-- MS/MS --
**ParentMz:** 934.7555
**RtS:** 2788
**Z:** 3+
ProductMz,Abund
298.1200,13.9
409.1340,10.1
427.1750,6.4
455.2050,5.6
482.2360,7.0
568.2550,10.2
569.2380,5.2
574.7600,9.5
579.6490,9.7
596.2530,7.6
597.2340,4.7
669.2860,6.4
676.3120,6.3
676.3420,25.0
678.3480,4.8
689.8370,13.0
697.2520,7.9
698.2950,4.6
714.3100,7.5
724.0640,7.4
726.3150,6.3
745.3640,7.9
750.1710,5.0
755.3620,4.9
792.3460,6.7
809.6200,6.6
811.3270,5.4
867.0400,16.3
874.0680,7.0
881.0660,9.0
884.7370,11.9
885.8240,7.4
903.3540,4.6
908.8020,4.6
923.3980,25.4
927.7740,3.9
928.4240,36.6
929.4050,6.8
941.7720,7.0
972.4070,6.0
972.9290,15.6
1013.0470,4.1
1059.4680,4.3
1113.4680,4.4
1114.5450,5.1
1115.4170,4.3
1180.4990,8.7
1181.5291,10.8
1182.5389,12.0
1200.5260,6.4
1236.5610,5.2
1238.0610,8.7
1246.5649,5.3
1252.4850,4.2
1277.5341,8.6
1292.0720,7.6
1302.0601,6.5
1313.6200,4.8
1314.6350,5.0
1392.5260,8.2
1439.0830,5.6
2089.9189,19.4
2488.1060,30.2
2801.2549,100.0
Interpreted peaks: y7 928.4240, y21 2488.1060, y5 676.3420, y17 2089.9189, b2-NH3 298.1200, y11^2 689.8370, b5-H2O 596.2530, b16-NH3^2 929.4050, int SVMH 455.2050, y12^2 755.3620, b5-NH3 597.2340
Rank 1: WQQGNVFSC(+57.02)SVMHEALHN(+0.98)HYTQK (85%)
Modified residues: carbamidomethylation on C9 and deamidation on N18 | Mass error: +0.3 ppm | Matched intensity: 26% | Cleavages seen: 6 of 22 | Residues whose order the peaks leave open: W1-Q2, Q3-V6, F7-V11, H13-L16, H17-N18, H19-K23

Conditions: Protein cleavage by trypsin. MS used: Q Exactive.